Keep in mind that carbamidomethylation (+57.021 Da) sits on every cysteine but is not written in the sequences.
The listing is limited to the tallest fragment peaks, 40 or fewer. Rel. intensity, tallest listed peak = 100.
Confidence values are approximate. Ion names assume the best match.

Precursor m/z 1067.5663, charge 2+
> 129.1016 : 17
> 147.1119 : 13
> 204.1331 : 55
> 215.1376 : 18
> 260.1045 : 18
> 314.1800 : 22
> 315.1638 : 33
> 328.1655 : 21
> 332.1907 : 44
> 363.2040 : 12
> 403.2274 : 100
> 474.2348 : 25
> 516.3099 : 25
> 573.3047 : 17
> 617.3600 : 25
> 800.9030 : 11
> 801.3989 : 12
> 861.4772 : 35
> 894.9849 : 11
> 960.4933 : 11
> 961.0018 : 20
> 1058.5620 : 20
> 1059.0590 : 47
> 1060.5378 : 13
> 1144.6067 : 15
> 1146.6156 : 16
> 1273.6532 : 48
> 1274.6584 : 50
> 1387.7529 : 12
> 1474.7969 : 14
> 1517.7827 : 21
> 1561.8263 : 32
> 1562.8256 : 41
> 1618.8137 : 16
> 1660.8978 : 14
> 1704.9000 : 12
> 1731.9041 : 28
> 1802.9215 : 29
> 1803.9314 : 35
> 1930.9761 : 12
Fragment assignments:
403.23	y4
204.13	y2
1274.66	y11
1273.65	b11
1059.06	parent-NH3^2
332.19	y3
1562.83	y14 M+1
1803.93	b16 M+1
861.48	y8
315.16	y3-NH3
1561.83	y14
1802.92	b16
1731.90	b15
617.36	y6
474.23	b4
516.31	y5
314.18	y3-H2O
1517.78	b13
328.17	b3-H2O
1058.56	parent-H2O^2
961.00	y17^2 M+1
215.14	b2
260.10	internal-MQ
573.30	b5
129.10	y1-H2O
1146.62	y10
1618.81	b14
1144.61	b10
1474.80	y13
1660.90	y15
147.11	y1
1387.75	y12
801.40	b14-NH3^2
1930.98	b17
800.90	b14-H2O^2
960.49	y17^2
894.98	y16^2
Peptide: LTMQVSSLQREPFTIAQGK
Est. probability: 0.99
Close rivals: none
Formula: C93H156N26O29S
Calculated mass: 2133.1252 Da
Mass error: -3.4 ppm

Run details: Taxonomy: Homo sapiens. Experimental condition: extract: whole proteome; method: triplex SILAC (light/medium/heavy), basic reversed-phase fractionation, Q Exactive; silac mix: light lenalidomide 1 uM, medium lenalidomide 10 uM, heavy DMSO; fraction: 19. Protein digestion was performed with trypsin. The data were collected using HCD fragmentation.